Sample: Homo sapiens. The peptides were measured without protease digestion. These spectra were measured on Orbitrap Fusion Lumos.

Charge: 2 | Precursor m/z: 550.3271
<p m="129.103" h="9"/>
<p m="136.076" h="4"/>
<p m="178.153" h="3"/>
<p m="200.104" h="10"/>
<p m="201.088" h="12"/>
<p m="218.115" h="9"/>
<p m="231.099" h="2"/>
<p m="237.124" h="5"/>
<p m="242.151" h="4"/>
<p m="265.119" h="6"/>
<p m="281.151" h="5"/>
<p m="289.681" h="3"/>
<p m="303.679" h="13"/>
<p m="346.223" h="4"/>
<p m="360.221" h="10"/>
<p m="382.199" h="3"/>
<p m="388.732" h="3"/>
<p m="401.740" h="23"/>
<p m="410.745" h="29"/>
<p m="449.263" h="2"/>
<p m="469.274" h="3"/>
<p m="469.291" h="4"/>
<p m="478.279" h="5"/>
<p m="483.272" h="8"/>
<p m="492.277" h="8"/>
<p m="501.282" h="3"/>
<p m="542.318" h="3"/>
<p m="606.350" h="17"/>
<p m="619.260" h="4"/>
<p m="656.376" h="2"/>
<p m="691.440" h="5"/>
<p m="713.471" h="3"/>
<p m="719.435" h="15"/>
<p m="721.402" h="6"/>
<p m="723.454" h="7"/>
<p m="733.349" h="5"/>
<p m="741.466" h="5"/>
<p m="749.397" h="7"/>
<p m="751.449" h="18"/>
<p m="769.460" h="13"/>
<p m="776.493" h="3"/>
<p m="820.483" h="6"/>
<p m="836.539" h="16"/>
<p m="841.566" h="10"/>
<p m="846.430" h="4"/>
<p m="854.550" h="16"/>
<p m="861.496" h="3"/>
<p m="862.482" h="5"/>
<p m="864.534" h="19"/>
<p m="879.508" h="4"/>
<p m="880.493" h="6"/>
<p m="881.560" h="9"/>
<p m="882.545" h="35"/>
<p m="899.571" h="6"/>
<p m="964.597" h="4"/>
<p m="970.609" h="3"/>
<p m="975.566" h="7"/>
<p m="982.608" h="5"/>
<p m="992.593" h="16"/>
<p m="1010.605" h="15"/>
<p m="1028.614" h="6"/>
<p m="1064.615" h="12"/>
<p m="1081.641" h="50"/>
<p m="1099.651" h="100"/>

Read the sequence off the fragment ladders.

The neutral mass is 1098.640 Da for the 2+ precursor at m/z 550.3271.

y ladder, read from the C-terminal end, beginning with water plus a proton (19.018):
y2 218.115: +199.097 = a gap that may be A + Q (this step gives no order)
y? 713.471: +495.356 = an unassigned stretch
y? 841.566: +128.095 = K
y? 970.609: +129.043 = E
Between the last y ion and the whole peptide (MH+): 129.04 = E

Start at 1.007 (a proton) and follow the b series from the N-terminus:
b? 656.376: +655.369 = an unassigned stretch
b? 769.460: +113.084 = L/I
b? 882.545: +113.085 = L/I
b? 1010.605: +128.060 = Q
Subtract the last b ion from the whole peptide (MH+, less water): 71.03 = A

Given the precursor mass, the b ion at 656.376 and the y ion at 713.471 break bonds that are 269.19 apart: a gap that may be L/I + R (this step gives no order)

These steps get as far as EEK[269.19]LLQA, leaving the gaps open. L stands for leucine or isoleucine, which have the same mass.

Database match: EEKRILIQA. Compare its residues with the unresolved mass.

RI accounts for the 269.19 gap (calc. 269.185).
Calculated mass 1098.640 Da; observed 1098.640 Da.

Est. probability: 0.99
What each peak is: 1099.651: p; 882.545: b7; 864.534: b7-H2O; 751.449: b6-H2O; 992.593: b8-H2O; 854.550: a7; 1010.605: b8; 769.460: b6; 201.088: y2-NH3; 200.104: y2-H2O; 841.566: y7; 218.115: y2; 741.466: a6; 982.608: a8; 970.609: y8; 713.471: y6; 656.376: b5; 231.099: a2
Further peaks fit a co-eluting peptide: RLAQHITYV/2 at m/z 550.81, with 281.151: y2; 382.199: y3; 469.291: b4; 606.350: b5; 719.435: b6; 820.483: b7